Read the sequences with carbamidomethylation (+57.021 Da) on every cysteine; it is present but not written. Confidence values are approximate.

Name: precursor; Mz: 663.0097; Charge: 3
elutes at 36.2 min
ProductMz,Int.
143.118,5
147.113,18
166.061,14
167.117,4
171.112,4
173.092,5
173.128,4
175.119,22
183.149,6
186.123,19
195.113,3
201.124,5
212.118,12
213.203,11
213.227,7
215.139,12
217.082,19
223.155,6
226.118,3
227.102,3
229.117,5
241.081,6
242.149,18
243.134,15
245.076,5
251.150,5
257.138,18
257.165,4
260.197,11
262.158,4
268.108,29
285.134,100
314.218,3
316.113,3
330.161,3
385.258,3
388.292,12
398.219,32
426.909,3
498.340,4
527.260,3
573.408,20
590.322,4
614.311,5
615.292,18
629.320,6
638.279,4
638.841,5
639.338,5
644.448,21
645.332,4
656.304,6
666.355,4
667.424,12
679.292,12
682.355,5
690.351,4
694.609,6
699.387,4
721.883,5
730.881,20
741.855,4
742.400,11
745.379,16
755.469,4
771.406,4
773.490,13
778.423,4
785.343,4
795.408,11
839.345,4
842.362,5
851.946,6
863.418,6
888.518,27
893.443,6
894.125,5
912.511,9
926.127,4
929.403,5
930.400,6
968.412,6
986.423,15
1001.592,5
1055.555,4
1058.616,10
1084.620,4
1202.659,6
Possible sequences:
1. FHLEEEGSGLDEAGKKIK (confidence 0.99)
Mods: none
Elemental formula: C87H139N23O30
Error: +0.7 ppm
Bonds covered: 15 of 17
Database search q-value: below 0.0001
Taxon: Dreissena polymorpha
Fragment assignments: y1 at 147.113 | y2 at 260.197 | y3 at 388.292 | y5 at 573.408 | y6 at 644.448 | y7 at 773.490 | y8 at 888.518 | y9 at 1001.592 | y10 at 1058.616 | y12 at 1202.659 | y13(2+) at 666.355 | y14(2+) at 730.881 | y15(2+) at 795.408 | y16(2+) at 851.946 | b2 at 285.134 | b3 at 398.219 | b4 at 527.260 | b5 at 656.304 | b6 at 785.343 | b7 at 842.362 | b8 at 929.403 | b9 at 986.423 | y6-NH3(2+) at 314.218 | y7-H2O at 755.469 | y14-H2O(2+) at 721.883 | b9-H2O at 968.412 | a2 at 257.138 | internal GL-CO at 143.118 | internal GL at 171.112 | internal GK at 186.123 | internal LD-CO at 201.124 | internal LE-CO at 215.139 | internal DE-CO at 217.082 | internal HL-CO at 223.155 | internal LD at 229.117 | internal LE at 243.134 | internal DE at 245.076 | internal HL at 251.150 | internal EEG at 316.113 | internal AGKK at 385.258

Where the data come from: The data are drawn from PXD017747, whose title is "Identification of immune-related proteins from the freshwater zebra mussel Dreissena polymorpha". Material from Dreissena polymorpha was analysed. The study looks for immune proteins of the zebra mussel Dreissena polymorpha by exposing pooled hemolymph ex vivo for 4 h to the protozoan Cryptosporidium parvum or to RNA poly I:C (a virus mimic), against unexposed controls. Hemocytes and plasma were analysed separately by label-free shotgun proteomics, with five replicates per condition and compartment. The proteins had been digested by trypsin. MS instrument: Q Exactive HF.